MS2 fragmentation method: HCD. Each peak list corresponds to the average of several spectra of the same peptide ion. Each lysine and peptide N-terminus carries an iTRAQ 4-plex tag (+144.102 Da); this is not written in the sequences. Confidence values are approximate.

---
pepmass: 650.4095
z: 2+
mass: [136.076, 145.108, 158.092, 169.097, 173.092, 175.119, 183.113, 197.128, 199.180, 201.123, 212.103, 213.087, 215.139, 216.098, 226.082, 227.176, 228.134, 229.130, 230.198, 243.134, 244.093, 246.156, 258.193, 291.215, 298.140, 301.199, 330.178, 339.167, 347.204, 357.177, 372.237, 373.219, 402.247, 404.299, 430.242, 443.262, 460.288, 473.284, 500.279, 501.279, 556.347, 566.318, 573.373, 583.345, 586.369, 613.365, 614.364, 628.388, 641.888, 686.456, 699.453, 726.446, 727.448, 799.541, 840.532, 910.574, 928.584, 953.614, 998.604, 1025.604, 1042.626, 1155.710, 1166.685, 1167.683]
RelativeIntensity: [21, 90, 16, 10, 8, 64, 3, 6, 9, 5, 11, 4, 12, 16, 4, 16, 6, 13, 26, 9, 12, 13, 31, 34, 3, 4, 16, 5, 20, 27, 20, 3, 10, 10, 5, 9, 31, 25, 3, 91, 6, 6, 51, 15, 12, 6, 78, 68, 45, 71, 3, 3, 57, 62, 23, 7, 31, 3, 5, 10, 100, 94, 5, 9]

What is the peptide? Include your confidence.
1. LNELLLLTAR (0.99)

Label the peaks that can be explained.
175.12 -> y(1), 246.16 -> y(2), 347.20 -> y(3), 460.29 -> y(4), 573.37 -> y(5), 686.46 -> y(6), 799.54 -> y(7), 928.58 -> y(8), 1042.63 -> y(9), 258.19 -> b(1), 372.24 -> b(2), 501.28 -> b(3), 614.36 -> b(4), 727.45 -> b(5), 840.53 -> b(6), 953.61 -> b(7), 158.09 -> y(1)-NH3, 229.13 -> y(2)-NH3, 330.18 -> y(3)-NH3, 443.26 -> y(4)-NH3, 556.35 -> y(5)-NH3, 910.57 -> y(8)-H2O, 1025.60 -> y(9)-NH3, 230.20 -> a(1), 473.28 -> a(3), 586.37 -> a(4), 699.45 -> a(5), 173.09 -> int. TA, 197.13 -> int. LT-H2O, 199.18 -> int. LL-CO, 215.14 -> int. LT, 216.10 -> int. NE-CO, 226.08 -> int. NE-H2O, 227.18 -> int. LL, 243.13 -> int. EL, 244.09 -> int. NE, 339.17 -> int. NEL-H2O, 357.18 -> int. NEL, 145.11 -> whole tag

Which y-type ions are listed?
y1, y2, y3, y4, y5, y6, y7, y8 and y9.